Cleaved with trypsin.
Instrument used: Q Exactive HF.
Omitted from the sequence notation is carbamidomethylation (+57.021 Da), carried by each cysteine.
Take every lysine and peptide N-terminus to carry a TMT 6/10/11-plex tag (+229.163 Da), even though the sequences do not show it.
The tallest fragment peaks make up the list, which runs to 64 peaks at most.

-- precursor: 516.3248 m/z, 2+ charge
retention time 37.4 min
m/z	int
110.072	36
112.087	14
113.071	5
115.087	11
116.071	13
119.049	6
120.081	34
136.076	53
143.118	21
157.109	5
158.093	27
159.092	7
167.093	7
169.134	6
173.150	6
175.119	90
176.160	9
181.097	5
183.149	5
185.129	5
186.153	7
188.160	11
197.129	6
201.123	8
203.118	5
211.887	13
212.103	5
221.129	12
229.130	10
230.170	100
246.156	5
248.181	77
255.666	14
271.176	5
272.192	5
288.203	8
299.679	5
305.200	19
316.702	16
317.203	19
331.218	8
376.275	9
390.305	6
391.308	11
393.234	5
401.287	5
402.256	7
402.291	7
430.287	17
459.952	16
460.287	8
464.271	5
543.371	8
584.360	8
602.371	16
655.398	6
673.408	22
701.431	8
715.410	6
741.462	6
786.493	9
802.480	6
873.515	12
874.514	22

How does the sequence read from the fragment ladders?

The precursor m/z of 516.3248 at charge 2+ translates to a neutral mass of 1030.635 Da.

y series, read from the C-terminus, starting from water plus a proton (19.018):
y1 175.119: +156.101 = R
y2 246.156: +71.037 = A
y? 701.431: +455.275 = a stretch that the mass alone does not identify
From: last y ion; to: whole peptide (MH+); difference: 330.21 = T with the terminal +229.16

b series, N-terminal end first, starting from the mass of a proton (1.007):
b1 331.218: +330.211 = T with the terminal +229.16
b2 402.256: +71.038 = A
b4 602.371: +200.115 = possibly L/I + S, or T + V
b5 673.408: +71.037 = A
b6 786.493: +113.085 = L/I
Step from the final b ion to the whole peptide (MH+ - H2O): 227.14 = possibly A + R, or L/I + N, or Q + V

Result: TA<gap 200.115>ALAR, incomplete where a mass is shown. L stands for leucine or isoleucine, which have the same mass.

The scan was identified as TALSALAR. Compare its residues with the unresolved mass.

200.115: LS, 200.116 by calculation
The peptide's calculated mass is 1030.634 Da.

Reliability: 0.99
Marked peaks: [(112.09, "immonium R-NH3"), (157.11, "y1-H2O"), (158.09, "y1-NH3"), (175.12, "y1"), (229.13, "y2-NH3"), (230.17, "cleaved tag"), (246.16, "y2"), (331.22, "b1"), (402.26, "b2"), (584.36, "b4-H2O"), (602.37, "b4"), (655.40, "b5-H2O"), (673.41, "b5"), (701.43, "y7"), (786.49, "b6")]